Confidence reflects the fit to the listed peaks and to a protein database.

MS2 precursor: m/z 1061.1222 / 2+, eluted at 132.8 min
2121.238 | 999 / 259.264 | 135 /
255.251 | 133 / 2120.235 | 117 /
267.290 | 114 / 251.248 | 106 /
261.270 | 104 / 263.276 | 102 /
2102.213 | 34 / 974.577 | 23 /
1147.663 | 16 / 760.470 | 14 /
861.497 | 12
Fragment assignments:
- 1147.663: y8
- 861.497: b6
- 974.577: b7 +L
- 2121.238: parent
Assignment: [TMTpro]-LGADVTLPSVQGDLK[TMTpro]
Chance of being right: 60%
Measured neutral mass: 2120.230 Da

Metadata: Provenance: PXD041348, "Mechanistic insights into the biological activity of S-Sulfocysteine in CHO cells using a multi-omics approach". The biological source of the sample is Cricetulus griseus. The sample: run type: fraction series; strain: CHO-K1 GS; material: cells; extract: tryptic peptides, high pH reversed-phase fraction; fraction: fraction 3. Cleaved with trypsin. The measurements were made on timsTOF Pro.